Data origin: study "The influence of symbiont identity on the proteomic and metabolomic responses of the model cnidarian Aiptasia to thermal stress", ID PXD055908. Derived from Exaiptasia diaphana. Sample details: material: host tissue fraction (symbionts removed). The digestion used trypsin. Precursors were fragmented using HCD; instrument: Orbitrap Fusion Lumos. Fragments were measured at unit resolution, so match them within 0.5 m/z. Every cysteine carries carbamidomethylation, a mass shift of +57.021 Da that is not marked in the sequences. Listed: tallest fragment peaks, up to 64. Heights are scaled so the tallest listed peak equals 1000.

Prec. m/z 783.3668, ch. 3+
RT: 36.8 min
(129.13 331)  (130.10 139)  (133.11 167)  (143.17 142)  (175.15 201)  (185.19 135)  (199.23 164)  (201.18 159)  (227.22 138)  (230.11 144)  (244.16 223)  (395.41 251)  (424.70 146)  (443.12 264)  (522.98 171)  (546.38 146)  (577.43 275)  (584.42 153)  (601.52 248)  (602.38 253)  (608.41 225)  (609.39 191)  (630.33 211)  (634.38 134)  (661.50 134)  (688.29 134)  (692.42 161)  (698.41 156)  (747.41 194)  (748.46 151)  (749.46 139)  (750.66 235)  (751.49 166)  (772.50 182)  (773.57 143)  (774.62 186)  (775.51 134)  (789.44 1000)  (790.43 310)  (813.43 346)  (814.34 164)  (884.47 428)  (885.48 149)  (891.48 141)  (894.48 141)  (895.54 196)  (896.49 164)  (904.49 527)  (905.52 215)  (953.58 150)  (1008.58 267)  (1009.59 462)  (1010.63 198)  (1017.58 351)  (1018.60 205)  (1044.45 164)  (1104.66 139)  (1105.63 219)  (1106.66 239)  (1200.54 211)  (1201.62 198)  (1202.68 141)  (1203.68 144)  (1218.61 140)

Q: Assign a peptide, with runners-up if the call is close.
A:
- ARNEINDACSSLLDPDSSQQK [99%]

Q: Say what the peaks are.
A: 577.43 [y5], 692.42 [y6], 789.44 [y7], 395.41 [y7++], 904.49 [y8], 1017.58 [y9], 584.42 [b5], 698.41 [b6], 813.43 [b7], 884.47 [b8], 1044.45 [b9], 522.98 [b9++], 1218.61 [b11], 129.13 [y1-H2O], 1200.54 [b11-H2O], 790.43 [y7 isotope], 814.34 [b7 isotope], 885.48 [b8 isotope], 905.52 [y8 isotope], 1018.60 [y9 isotope], 1201.62 [b11-H2O isotope]

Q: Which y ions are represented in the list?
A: y5, y6, y7, y8 and y9.

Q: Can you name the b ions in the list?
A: b5, b6, b7, b8, b9 and b11.